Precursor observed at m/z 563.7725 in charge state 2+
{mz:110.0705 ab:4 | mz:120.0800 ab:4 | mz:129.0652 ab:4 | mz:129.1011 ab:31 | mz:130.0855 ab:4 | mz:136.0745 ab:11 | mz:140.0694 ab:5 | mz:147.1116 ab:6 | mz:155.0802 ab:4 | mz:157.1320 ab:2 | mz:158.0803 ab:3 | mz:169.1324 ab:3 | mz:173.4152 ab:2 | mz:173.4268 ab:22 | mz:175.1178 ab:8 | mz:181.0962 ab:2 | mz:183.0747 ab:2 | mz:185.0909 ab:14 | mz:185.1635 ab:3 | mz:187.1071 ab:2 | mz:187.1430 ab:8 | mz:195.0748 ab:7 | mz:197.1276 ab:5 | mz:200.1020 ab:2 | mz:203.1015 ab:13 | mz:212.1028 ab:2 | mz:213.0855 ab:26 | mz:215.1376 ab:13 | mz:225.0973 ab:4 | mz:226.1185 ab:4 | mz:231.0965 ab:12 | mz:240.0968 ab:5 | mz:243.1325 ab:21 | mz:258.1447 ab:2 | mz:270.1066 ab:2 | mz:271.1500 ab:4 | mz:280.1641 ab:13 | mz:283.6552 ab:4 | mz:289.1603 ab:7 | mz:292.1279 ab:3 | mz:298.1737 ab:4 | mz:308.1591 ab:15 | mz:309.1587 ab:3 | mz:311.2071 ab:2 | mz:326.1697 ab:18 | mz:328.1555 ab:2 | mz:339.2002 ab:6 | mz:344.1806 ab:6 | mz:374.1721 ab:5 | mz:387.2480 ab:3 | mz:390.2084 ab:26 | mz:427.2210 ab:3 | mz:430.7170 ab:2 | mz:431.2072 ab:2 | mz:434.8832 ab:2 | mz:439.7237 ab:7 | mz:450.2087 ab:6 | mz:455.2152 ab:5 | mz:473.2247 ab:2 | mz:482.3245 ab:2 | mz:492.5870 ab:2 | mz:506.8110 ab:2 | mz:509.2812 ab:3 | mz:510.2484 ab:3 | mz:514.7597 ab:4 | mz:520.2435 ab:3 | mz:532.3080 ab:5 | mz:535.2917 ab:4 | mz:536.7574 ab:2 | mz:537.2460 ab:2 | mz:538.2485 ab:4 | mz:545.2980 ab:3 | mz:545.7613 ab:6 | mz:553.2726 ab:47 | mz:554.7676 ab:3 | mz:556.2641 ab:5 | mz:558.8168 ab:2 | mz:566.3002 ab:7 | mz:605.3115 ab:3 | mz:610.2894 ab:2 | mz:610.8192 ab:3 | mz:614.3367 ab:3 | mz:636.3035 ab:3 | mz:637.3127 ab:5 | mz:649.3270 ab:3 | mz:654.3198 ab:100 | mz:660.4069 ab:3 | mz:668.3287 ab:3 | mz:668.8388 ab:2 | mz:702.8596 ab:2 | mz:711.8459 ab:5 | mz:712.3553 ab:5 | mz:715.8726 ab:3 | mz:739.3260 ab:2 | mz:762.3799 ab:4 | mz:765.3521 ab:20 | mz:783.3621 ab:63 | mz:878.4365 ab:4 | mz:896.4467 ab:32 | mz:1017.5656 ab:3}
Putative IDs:
* ETLETYTNR: 0.99
Modifications: none
Chemical formula: C47H75N13O19
Calculated monoisotopic mass: 1125.5302 Da
Share of listed intensity explained: 59%
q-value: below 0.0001
Residues whose order the peaks leave open: E1-T2
Assignments:
  654.3198 y5
  783.3621 y6
  553.2726 y4
  896.4467 y7
  213.0855 b2-H2O
  390.2084 y3
  243.1325 int. LE
  765.3521 y6-H2O
  326.1697 b3-H2O
  215.1376 int. TL
  203.1015 a2
  231.0965 b2
  136.0745 imm Y
  187.1430 int. TL-CO
  175.1178 y1
  439.7237 y7-H2O^2
  289.1603 y2
  344.1806 b3
  455.2152 b4-H2O
  556.2641 b5-H2O
  197.1276 int. TL-H2O
  878.4365 y7-H2O
  271.1500 y2-H2O
  554.7676 precursor-H2O^2
  636.3035 y5-H2O
  473.2247 b4

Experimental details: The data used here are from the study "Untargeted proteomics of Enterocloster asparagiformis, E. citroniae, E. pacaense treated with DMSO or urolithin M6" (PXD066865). The sample was digested using trypsin. The experiment used Orbitrap Fusion as its mass spectrometer.